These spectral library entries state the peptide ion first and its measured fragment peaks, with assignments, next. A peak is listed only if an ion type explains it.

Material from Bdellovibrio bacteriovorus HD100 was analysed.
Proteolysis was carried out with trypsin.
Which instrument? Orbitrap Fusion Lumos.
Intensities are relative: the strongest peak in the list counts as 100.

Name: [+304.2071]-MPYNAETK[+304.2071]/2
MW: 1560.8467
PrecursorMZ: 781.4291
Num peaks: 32
233.128 3 internal PY-CO
261.123 3 internal PY
305.214 23 intact tag
315.131 2 internal NAE
375.166 7 internal PYN
408.260 36 a1
436.254 100 b1
446.202 3 internal PYNA
451.319 23 y1
533.304 3 b2
552.366 25 y2
563.805 4 y7 2+
575.245 5 internal PYNAE
663.399 2 y3-H2O
668.374 4 a3
676.289 2 internal PYNAET
681.409 16 y3
696.372 7 b3
752.447 13 y4
772.424 5 p-H2O 2+
772.915 4 p-NH3 2+
810.413 12 b4
849.456 2 y5-NH3
866.488 17 y5
881.447 8 b5
982.494 2 a6
1010.489 10 b6
1029.551 6 y6
1108.591 6 y7-H2O
1109.580 4 y7-NH3
1111.539 5 b7
1126.604 74 y7
How sure: high

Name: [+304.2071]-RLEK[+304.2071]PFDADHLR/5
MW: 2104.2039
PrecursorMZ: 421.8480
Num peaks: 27
110.071 44 immonium H
175.119 33 y1
213.134 48 y3 2+
261.642 9 y4-H2O 2+
270.648 18 y4 2+
288.203 67 y2
297.161 19 y5-H2O 2+
305.215 18 intact tag
306.166 24 y5 2+
352.224 23 b3 2+
360.155 13 internal PFD
379.253 65 b4 3+
418.446 21 p-NH3 5+
425.261 78 y3
498.968 100 b7 3+
522.646 10 b8 3+
540.288 33 y4
557.374 7 b2-NH3
559.864 9 b4-NH3 2+
560.989 41 b9 3+
611.323 22 y5
708.341 6 y6-H2O
726.351 25 y6
855.409 4 y7-H2O
873.419 12 y7
952.464 3 y8-H2O
970.470 8 y8
How sure: high

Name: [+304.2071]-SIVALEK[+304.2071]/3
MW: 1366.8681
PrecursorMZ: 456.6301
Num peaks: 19
215.138 6 internal LE-CO
243.134 3 internal LE
281.679 11 y2-H2O 2+
305.214 11 intact tag
374.235 4 y4-NH3 2+
392.246 37 b1
451.319 74 y1
477.335 14 a2
487.320 11 b2-H2O
505.330 100 b2
562.350 17 y2-H2O
576.403 8 a3
580.361 79 y2
604.398 100 b3
647.442 6 a4
675.435 94 b4
693.446 15 y3
764.482 9 y4
788.518 5 b5
How sure: high

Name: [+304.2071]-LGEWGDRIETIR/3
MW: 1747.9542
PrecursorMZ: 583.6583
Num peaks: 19
175.119 47 y1
288.202 7 y2
305.214 20 intact tag
389.250 24 y3
394.242 33 y6 2+
418.296 11 b1
475.317 11 b2
518.293 18 y4
573.305 100 y9 2+
604.362 50 b3
616.337 10 b8 2+
631.377 24 y5
666.341 12 y11 2+
680.863 25 b9 2+
731.380 45 b10 2+
942.498 23 y8-NH3
962.494 9 b6
1128.577 15 y9-NH3
1314.640 27 y11-NH3
How sure: high

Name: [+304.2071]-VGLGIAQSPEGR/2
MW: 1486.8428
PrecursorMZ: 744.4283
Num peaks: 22
232.140 35 y2
305.214 26 intact tag
376.286 27 a1
404.283 58 b1
440.225 6 y4-H2O
441.208 27 y4-NH3
458.235 26 y4
461.304 22 b2
528.241 7 y5-NH3
545.267 11 y5
574.387 26 b3
631.414 35 b4
673.328 11 y6
735.417 14 p-H2O 2+
815.532 24 b6
857.451 7 y8
914.468 34 y9
943.594 19 b7
1027.554 15 y10
1030.626 20 b8
1067.545 9 y11-NH3
1084.575 100 y11
How sure: high